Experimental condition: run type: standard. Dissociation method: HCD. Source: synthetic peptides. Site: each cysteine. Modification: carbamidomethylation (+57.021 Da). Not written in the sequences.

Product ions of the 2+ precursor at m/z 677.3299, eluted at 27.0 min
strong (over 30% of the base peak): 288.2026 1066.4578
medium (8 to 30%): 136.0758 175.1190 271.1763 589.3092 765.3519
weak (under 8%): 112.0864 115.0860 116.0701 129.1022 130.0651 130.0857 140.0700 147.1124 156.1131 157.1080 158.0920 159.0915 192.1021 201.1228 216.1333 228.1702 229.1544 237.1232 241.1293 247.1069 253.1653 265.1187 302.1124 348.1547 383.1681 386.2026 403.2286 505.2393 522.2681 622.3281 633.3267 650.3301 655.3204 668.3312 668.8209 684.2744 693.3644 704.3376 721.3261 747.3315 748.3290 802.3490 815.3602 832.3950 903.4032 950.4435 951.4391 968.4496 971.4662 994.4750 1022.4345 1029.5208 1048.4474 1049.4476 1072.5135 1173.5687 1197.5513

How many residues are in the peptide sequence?
Number of residues: 10.

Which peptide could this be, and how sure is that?
1. YTTRQDWDLR: 99%

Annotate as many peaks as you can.
175.1190,y1
288.2026,y2
403.2286,y3
589.3092,y4
704.3376,y5
832.3950,y6
265.1187,b2
522.2681,b4
650.3301,b5
765.3519,b6
951.4391,b7
1066.4578,b8
157.1080,y1-H2O
158.0920,y1-NH3
271.1763,y2-NH3
386.2026,y3-NH3
815.3602,y6-NH3
971.4662,y7-NH3
1072.5135,y8-NH3
1173.5687,y9-NH3
247.1069,b2-H2O
348.1547,b3-H2O
505.2393,b4-NH3
748.3290,b6-NH3
1048.4474,b8-H2O
237.1232,a2
622.3281,a5
668.3312,prec-H2O(2+)
668.8209,prec-NH3(2+)
302.1124,internal DW
112.0864,imm. R-NH3
136.0758,imm. Y
159.0915,imm. W
1049.4476,b8-H2O+i

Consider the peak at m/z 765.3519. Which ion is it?
What appears at m/z 765.3519 is b6, namely the first 6 residues (YTTRQD), charge 1+.

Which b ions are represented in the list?
b2, b4, b5, b6, b7 and b8.